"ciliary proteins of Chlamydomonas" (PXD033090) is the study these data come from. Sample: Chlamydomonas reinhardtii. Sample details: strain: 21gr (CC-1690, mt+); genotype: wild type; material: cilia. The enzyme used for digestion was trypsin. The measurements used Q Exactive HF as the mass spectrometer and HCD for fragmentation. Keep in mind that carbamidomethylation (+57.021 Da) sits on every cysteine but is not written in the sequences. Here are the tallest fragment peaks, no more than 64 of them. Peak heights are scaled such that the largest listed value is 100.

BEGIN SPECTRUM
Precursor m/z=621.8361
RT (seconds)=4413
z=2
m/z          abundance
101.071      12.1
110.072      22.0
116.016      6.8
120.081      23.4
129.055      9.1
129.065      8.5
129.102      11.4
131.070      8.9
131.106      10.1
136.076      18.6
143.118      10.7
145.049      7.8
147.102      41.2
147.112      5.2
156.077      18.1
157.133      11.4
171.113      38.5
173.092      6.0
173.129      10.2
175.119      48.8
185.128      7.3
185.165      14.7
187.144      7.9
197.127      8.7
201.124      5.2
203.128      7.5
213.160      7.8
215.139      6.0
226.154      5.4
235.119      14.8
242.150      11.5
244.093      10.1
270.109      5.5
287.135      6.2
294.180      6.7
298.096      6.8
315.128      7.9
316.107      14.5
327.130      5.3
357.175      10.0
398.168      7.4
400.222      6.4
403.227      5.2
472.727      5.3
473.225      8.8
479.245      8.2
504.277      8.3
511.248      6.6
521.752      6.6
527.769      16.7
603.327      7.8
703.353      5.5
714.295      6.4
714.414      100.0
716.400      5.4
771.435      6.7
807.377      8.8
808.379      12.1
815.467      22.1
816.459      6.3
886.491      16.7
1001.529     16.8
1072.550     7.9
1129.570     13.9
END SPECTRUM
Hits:
- LGADATPLTIDR, strong, 90%
Molecular formula: C53H91N15O19; Error: -3.2 ppm; Matched intensity: 41%; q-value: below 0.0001; Protein: Flagellar associated protein (CHLRE_05g245701v5, A0A2K3DS96); Protein positions: 1027-1038; Observed mass: 1241.658 Da; Residues whose order the peaks leave open: P7-L8, I10-D11
Peaks accounted for:
mz,ion
143.118,a2+
171.113,b2+
175.119,y1+
242.150,b3+
244.093,int(GAD)
315.128,int(GADA)
357.175,b4+
403.227,y3+
504.277,y4+
511.248,b6-H2O+
714.414,y6+
815.467,y7+
886.491,y8+
1001.529,y9+
1072.550,y10+
1129.570,y11+